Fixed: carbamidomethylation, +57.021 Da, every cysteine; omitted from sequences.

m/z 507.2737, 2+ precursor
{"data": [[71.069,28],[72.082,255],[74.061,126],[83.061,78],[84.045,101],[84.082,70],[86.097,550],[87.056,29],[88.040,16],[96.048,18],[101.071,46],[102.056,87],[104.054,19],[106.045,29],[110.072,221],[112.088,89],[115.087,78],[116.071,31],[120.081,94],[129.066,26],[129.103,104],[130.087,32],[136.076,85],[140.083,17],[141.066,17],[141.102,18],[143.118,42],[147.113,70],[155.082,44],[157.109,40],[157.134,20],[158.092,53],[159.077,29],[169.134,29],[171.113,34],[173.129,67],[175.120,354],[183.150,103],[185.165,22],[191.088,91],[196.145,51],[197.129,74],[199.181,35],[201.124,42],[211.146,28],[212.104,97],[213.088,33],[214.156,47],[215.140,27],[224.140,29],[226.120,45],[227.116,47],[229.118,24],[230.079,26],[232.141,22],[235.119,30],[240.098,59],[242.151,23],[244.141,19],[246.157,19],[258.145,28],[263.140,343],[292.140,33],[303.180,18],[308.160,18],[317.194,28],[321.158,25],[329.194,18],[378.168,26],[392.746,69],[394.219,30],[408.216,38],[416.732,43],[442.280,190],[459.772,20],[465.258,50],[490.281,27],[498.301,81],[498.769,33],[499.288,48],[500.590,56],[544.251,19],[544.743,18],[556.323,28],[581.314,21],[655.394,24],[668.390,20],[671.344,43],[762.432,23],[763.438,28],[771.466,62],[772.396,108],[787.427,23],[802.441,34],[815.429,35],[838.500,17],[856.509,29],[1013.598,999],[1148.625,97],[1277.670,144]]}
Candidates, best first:
- QLTGGDPLGR [probable]
Modifications: none; Chemical formula: C42H72N14O15; Calculated mass: 1012.5302 Da; Precursor error: +2.7 ppm; Bond coverage: 5 of 9; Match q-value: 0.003; Protein match: Formate dehydrogenase-O major subunit (fdoG, A0ABY3ZCY6); Measured neutral mass: 1012.533 Da; Order not shown by the fragments: Q1-L2, G4-D6, P7-L8
Annotation: 74.061 Imm-T, 84.045 Imm-Q-NH3, 86.097 Imm-L/I, 88.040 Imm-D, 101.071 a1, 112.088 Imm-R-NH3, 157.109 y1-H2O, 158.092 y1-NH3, 175.120 y1, 214.156 a2, 224.140 b2-H2O, 230.079 int(GGD), 232.141 y2, 242.151 b2, 442.280 y4, 671.344 y7, 772.396 y8

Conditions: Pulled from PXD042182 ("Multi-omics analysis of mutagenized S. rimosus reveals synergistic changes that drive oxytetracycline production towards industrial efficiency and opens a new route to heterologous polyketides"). The sample under study is from Streptomyces rimosus subsp. rimosus. Sample conditions: material: cells. Proteolysis was carried out with trypsin. Spectra were acquired on Q Exactive HF. Where isotope peaks gave a fragment's charge, it was converted to its singly charged m/z.